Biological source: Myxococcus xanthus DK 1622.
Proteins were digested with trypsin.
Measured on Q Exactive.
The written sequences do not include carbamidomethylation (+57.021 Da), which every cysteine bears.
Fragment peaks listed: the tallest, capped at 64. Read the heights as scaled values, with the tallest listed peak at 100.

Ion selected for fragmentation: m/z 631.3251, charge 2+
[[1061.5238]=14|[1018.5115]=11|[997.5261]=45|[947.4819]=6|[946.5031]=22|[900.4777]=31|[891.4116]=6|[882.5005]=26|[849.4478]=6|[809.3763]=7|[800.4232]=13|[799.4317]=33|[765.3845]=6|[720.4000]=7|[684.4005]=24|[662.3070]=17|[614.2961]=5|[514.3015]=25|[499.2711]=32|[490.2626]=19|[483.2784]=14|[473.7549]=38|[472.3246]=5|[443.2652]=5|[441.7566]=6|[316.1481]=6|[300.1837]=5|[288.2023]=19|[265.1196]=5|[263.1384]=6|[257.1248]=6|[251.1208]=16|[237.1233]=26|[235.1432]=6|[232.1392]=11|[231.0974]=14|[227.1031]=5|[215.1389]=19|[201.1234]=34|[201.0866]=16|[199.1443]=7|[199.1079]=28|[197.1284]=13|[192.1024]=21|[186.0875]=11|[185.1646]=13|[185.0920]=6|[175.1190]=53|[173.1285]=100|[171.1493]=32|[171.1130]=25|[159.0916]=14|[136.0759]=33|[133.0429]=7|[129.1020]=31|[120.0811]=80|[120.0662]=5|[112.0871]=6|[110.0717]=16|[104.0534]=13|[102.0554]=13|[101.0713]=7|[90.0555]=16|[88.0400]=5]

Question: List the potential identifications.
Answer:
1) TVDPEM(+15.99)TLALR (0.99)

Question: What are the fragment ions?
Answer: 173.13: a2, 175.12: y1, 997.53: y9-CH4SO, 473.75: y8^2, 201.12: b2, 882.50: y8-CH4SO, 946.50: y8, 288.20: y2, 1061.52: y9, 102.06: immonium E, 104.05: immonium M, 720.40: y6, 849.45: y7, 112.09: immonium R-NH3, 441.76: y8-CH4SO^2, 316.15: b3, 88.04: immonium D, 472.32: y4

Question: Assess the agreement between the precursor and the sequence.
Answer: The mass error is -2.2 ppm, as the calculated m/z is 631.3265.

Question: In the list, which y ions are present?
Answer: y1, y2, y4, y6, y7, y8 and y9.